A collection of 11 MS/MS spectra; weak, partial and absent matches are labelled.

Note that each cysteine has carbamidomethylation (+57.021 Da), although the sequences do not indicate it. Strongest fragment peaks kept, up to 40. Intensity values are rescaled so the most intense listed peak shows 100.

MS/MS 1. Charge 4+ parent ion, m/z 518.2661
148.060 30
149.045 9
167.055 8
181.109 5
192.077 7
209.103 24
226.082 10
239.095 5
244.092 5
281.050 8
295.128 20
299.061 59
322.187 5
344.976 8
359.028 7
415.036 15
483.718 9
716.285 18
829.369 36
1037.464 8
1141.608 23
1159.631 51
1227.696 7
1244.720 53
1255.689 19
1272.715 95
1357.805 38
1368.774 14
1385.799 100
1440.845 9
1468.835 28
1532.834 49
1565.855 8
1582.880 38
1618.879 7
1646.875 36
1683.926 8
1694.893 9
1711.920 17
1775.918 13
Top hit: KGLYRRGEAQLLM[Oxidation]NEFE, 90%
Species: Homo sapiens
Marked peaks:
- 148.060: y1+
- 226.082: int(NE-H2O)
- 244.092: int(NE)
- 295.128: y2+
- 1159.631: b10+
- 1244.720: a11+
- 1255.689: b11-NH3+
- 1272.715: b11+
- 1357.805: a12+
- 1368.774: b12-NH3+
- 1385.799: b12+
- 1468.835: b13-CH4SO+
- 1532.834: b13+
- 1582.880: b14-CH4SO+
- 1618.879: a14+
- 1646.875: b14+
- 1711.920: b15-CH4SO+
- 1775.918: b15+

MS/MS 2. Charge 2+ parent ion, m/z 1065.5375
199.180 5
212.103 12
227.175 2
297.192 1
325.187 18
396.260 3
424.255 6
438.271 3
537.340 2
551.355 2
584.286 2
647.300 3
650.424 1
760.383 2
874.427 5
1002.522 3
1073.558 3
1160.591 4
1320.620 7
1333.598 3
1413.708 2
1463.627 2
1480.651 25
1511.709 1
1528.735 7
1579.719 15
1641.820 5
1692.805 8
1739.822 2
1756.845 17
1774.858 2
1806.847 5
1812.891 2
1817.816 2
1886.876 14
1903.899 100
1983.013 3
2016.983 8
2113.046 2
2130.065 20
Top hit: ILPNLVCCSAKNLRDIDE, 99%
Species: Homo sapiens
Marked peaks:
- 199.180: a2+
- 212.103: int(PN)
- 227.175: b2+
- 325.187: int(LPN)
- 424.255: int(PNLV)
- 438.271: b4+
- 551.355: b5+
- 584.286: int(PNLVC)
- 647.300: y5+
- 650.424: b6+
- 760.383: y6+
- 874.427: y7+
- 1002.522: y8+
- 1073.558: y9+
- 1160.591: y10+
- 1320.620: y11+
- 1463.627: y12-NH3+
- 1480.651: y12+
- 1579.719: y13+
- 1692.805: y14+
- 1806.847: y15+
- 1886.876: y16-NH3+
- 1903.899: y16+
- 1983.013: b17+
- 2016.983: y17+
- 2130.065: p+

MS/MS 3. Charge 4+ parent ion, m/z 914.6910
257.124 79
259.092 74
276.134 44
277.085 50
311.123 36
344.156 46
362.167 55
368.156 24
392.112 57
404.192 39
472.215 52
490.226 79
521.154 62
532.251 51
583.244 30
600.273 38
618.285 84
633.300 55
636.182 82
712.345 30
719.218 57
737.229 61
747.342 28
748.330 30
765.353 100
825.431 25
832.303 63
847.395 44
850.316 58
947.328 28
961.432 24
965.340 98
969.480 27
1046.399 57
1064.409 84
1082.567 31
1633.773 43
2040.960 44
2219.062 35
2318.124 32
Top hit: QVCNPIISGLYQGAGGPGPGGFGAQGPKGGSGSGPTIEE, 60%
Marked peaks:
- 259.092: y2-H2O+
- 712.345: b6+
- 825.431: b7+
- 969.480: b9+
- 1082.567: b10+
- 1633.773: b36++
- 2040.960: y23+

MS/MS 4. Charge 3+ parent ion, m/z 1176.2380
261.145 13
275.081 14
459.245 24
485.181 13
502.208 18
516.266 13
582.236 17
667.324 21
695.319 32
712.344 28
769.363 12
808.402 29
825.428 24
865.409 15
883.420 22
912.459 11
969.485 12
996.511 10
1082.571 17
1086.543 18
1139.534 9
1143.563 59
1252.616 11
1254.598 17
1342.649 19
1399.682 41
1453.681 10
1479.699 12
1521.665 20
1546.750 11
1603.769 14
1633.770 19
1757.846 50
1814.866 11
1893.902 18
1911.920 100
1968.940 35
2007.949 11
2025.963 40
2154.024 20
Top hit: QVCNPIISGLYQGAGGPGPGGFGAQGPKGGSGSGPTIE, 99%
Species: Homo sapiens
Marked peaks:
- 261.145: y2+
- 275.081: int(CN)
- 459.245: y4+
- 485.181: b4-NH3+
- 502.208: b4+
- 516.266: y5+
- 582.236: b5-NH3+
- 695.319: b6-NH3+
- 712.344: b6+
- 808.402: b7-NH3+
- 825.428: b7+
- 912.459: b8+
- 969.485: b9+
- 1082.571: b10+
- 1086.543: y12+
- 1143.563: y13+
- 1254.598: y14-NH3+
- 1342.649: y15+
- 1399.682: y16+
- 1546.750: y17+
- 1603.769: y18+
- 1757.846: y20+
- 1814.866: y21+
- 1893.902: y22-H2O+
- 1911.920: y22+
- 1968.940: y23+
- 2007.949: y24-H2O+
- 2025.963: y24+
- 2154.024: y26+

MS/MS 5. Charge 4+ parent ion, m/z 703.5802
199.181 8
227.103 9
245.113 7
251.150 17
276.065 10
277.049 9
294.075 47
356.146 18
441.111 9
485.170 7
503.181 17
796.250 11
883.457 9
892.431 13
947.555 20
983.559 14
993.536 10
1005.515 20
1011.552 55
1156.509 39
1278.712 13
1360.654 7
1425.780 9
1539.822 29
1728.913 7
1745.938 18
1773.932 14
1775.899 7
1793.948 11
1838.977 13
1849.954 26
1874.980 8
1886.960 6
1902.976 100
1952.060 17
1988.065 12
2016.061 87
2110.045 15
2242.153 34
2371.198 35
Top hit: KHKRQM[Oxidation]SVPGIFNPHEIPEEM[Oxidation]CD, 90%
Species: Homo sapiens
Marked peaks:
- 227.103: int(PE)
- 276.065: y2-H2O+
- 294.075: y2+
- 356.146: int(PEE)
- 441.111: y3+
- 503.181: int(PEEM[Oxidation])
- 796.250: y6+
- 947.555: b8-CH4SO+
- 983.559: a8+
- 993.536: b8-H2O+
- 1011.552: b8+
- 1278.712: b11+
- 1425.780: b12+
- 1539.822: b13+
- 1745.938: a15+
- 1773.932: b15+
- 1838.977: b16-CH4SO+
- 1874.980: a16+
- 1902.976: b16+
- 1952.060: b17-CH4SO+
- 1988.065: a17+
- 2016.061: b17+
- 2242.153: b19+
- 2371.198: b20+

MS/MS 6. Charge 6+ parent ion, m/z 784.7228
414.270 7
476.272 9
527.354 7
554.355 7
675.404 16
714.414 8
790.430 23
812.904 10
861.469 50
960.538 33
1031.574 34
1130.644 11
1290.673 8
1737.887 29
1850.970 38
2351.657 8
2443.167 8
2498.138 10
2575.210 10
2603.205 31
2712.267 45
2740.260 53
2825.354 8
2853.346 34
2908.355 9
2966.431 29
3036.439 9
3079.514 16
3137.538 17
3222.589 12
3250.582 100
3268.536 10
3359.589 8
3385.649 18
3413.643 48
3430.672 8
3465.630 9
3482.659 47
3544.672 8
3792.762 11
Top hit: LTKALEQKPDDAQYYCQRAYCHILLGNYCVAVADAKKSLE, 90%
Species: Homo sapiens
Marked peaks:
- 414.270: b4+
- 476.272: y4+
- 527.354: b5+
- 675.404: y6+
- 790.430: y7+
- 812.904: y15++
- 861.469: y8+
- 960.538: y9+
- 1031.574: y10+
- 1130.644: y11+
- 1290.673: y12+
- 1737.887: y16+
- 1850.970: y17+
- 2443.167: b20+
- 2575.210: a21+
- 2603.205: b21+
- 2712.267: a22+
- 2740.260: b22+
- 2825.354: a23+
- 2853.346: b23+
- 2966.431: b24+
- 3079.514: b25+
- 3222.589: a27+
- 3250.582: b27+
- 3385.649: a28+
- 3413.643: b28+

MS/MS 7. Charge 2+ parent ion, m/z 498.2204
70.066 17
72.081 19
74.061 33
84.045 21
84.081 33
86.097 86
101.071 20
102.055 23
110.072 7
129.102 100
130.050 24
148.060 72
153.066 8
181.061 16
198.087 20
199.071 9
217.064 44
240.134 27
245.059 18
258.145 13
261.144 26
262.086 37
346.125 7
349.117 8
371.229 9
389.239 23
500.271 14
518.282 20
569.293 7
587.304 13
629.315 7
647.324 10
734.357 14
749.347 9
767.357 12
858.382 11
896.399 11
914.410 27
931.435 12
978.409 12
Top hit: M[Oxidation]NSEEKLE, 99%
Species: Homo sapiens
Marked peaks:
- 84.045: imm. E-H2O
- 84.081: imm. K-NH3
- 86.097: imm. L/I
- 102.055: imm. E
- 130.050: y1-H2O+
- 148.060: y1+
- 198.087: b2-CH4SO+
- 240.134: int(EK-H2O)
- 245.059: b2-NH3+
- 258.145: int(EK)
- 261.144: y2+
- 262.086: b2+
- 346.125: int(SEE)
- 349.117: b3+
- 371.229: y3-H2O+
- 389.239: y3+
- 500.271: y4-H2O+
- 518.282: y4+
- 629.315: y5-H2O+
- 647.324: y5+
- 734.357: y6+

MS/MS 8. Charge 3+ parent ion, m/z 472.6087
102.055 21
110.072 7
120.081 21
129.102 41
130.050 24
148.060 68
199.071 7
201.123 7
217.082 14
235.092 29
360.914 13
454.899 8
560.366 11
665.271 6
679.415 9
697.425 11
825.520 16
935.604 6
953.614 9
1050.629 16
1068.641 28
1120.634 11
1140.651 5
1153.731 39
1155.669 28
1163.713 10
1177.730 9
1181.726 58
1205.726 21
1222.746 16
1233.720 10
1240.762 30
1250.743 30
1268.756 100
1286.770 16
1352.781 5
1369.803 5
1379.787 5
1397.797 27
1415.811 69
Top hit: FKRKHKKDISE, 99%
Species: Homo sapiens
Marked peaks:
- 102.055: imm. E
- 110.072: imm. H
- 120.081: imm. F
- 130.050: y1-H2O+
- 148.060: y1+
- 201.123: int(IS)
- 217.082: y2-H2O+
- 235.092: y2+
- 560.366: b4+
- 679.415: b5-H2O+
- 697.425: b5+
- 825.520: b6+
- 935.604: b7-H2O+
- 953.614: b7+
- 1050.629: b8-H2O+
- 1068.641: b8+
- 1140.651: y9+
- 1153.731: a9+
- 1163.713: b9-H2O+
- 1181.726: b9+
- 1240.762: a10+
- 1250.743: b10-H2O+
- 1268.756: b10+
- 1415.811: p+

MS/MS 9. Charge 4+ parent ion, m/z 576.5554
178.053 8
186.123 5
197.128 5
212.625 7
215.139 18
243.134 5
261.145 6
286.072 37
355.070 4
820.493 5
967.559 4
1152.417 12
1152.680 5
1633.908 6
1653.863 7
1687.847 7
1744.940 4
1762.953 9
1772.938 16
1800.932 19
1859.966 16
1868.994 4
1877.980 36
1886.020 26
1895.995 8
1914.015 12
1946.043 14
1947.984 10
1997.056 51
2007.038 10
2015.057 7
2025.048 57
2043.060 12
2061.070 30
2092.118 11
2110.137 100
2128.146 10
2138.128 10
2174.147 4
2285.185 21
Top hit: ELLEKDRQNRLGAKEDFLE, 90%
Species: Homo sapiens
Marked peaks:
- 215.139: a2+
- 243.134: b2+
- 261.145: y2+
- 1633.908: b14-H2O+
- 1762.953: b15-H2O+
- 1800.932: y15-H2O+
- 1877.980: b16-H2O+
- 1895.995: b16+
- 1947.984: y16+
- 2015.057: a17+
- 2025.048: b17-H2O+
- 2043.060: b17+
- 2061.070: y17+
- 2138.128: b18-H2O+
- 2174.147: y18+

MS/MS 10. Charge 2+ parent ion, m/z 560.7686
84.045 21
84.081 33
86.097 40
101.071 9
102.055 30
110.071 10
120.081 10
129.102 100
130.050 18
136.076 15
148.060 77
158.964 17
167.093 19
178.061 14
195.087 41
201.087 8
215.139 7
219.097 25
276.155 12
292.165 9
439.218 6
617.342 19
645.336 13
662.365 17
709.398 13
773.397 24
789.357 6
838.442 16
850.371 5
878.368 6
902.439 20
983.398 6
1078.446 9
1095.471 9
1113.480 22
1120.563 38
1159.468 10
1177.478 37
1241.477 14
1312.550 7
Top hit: IERM[Oxidation]VQEAE, 99%
Marked peaks:
- 84.045: imm. E-H2O
- 86.097: imm. L/I
- 101.071: imm. Q
- 102.055: imm. E
- 130.050: y1-H2O+
- 148.060: y1+
- 201.087: y2-H2O+
- 215.139: a2+
- 219.097: y2+
- 617.342: a5+
- 645.336: b5+
- 709.398: b6-CH4SO+
- 773.397: b6+
- 838.442: b7-CH4SO+
- 902.439: b7+

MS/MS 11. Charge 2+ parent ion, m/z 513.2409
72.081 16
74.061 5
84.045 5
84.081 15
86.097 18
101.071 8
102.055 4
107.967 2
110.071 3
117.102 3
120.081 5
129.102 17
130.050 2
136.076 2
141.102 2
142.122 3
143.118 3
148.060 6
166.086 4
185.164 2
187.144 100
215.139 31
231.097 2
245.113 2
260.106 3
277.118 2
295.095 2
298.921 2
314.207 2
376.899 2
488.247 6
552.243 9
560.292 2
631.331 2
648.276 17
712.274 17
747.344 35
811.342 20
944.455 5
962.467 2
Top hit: TIVCTM[Oxidation]RE, 99%
Species: Homo sapiens
Marked peaks:
- 72.081: imm. V
- 74.061: a1+
- 84.045: imm. E-H2O
- 86.097: imm. L/I
- 102.055: imm. E
- 130.050: y1-H2O+
- 148.060: y1+
- 187.144: a2+
- 215.139: b2+
- 260.106: int(VC)
- 314.207: b3+
- 488.247: y4-CH4SO+
- 552.243: y4+
- 648.276: y5-CH4SO+
- 712.274: y5+
- 747.344: y6-CH4SO+
- 811.342: y6+

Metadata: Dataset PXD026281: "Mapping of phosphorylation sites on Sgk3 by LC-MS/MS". The sample analysed here came from Homo sapiens. The study maps phosphorylation sites on recombinant human Sgk3 kinase purified from two expression hosts, insect Sf9 cells and human HEK 293T cells, to check stimulation loop, turn motif and hydrophobic motif phosphorylation. Each purified protein was digested with GluC and analysed by LC-MS/MS. Affinity- and ion-exchange-purified Sgk3 was reduced, alkylated with iodoacetamide, digested with GluC in urea/ammonium bicarbonate, and desalted on C18 stagetips. Nano-LC on a C18 column with a 60 min gradient, then data-dependent HCD on a Q Exactive HF or HF-X. Proteolysis: Glu-C. Where isotope peaks gave a fragment's charge, it was converted to its singly charged m/z.